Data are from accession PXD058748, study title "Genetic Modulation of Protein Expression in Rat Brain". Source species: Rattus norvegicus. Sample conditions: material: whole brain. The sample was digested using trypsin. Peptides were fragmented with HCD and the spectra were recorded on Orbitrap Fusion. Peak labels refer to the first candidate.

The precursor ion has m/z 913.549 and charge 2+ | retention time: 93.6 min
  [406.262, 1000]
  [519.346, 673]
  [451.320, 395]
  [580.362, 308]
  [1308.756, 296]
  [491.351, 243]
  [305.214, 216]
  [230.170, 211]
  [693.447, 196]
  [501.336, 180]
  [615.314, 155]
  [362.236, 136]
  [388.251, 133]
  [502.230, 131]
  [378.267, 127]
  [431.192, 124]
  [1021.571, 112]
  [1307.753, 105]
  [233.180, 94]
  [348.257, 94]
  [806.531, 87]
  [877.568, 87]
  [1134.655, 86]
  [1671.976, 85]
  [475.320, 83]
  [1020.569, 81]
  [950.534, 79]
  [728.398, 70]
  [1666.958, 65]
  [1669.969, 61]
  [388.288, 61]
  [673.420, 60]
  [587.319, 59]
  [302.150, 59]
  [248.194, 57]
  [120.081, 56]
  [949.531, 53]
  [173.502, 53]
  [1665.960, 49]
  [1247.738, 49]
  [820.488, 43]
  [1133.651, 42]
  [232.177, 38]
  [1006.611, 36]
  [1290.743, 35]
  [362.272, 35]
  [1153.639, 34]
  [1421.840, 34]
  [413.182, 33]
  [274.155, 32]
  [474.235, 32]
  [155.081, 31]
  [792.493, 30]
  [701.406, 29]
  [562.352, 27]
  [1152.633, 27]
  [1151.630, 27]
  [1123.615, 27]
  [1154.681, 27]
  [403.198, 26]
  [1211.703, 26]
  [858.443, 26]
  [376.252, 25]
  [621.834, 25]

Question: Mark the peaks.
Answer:
y1 +K[TMTpro]	451.320
y2 +E	580.362
y3 +I	693.447
y4 +L	806.531
y5 +A	877.568
y6 +E	1006.611
y9 +PGF	1307.753
b1 +[TMTpro]-T	406.262
b2 +I	519.346
b4 +PG	673.420
b5 +F	820.488
b6 +E	949.531
b7 +A	1020.569
b8 +L	1133.651
y2-H2O	562.352
b2-H2O	501.336
a1	378.267
a2	491.351
a5	792.493
int PG	155.081
int PGF	302.150
int PGFE	431.192
int PGFEA	502.230
int PGFEAL	615.314
Imm-F	120.081
whole tag	305.214

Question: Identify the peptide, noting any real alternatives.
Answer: [TMTpro]-TIPGFEALIEK[TMTpro] 99%

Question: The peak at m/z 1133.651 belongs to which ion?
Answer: m/z 1133.651 is assigned as b8, that is, the first 8 residues (TIPGFEAL), charge 1+.

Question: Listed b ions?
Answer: b1, b2, b4, b5, b6, b7 and b8.

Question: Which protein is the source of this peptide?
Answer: phosphatidylinositol-3,5-bisphosphate 3-phosphatase (Mtmr1, A0A8I5Y1D5), residues 486 to 496 (other genes whose proteins hold it: 1).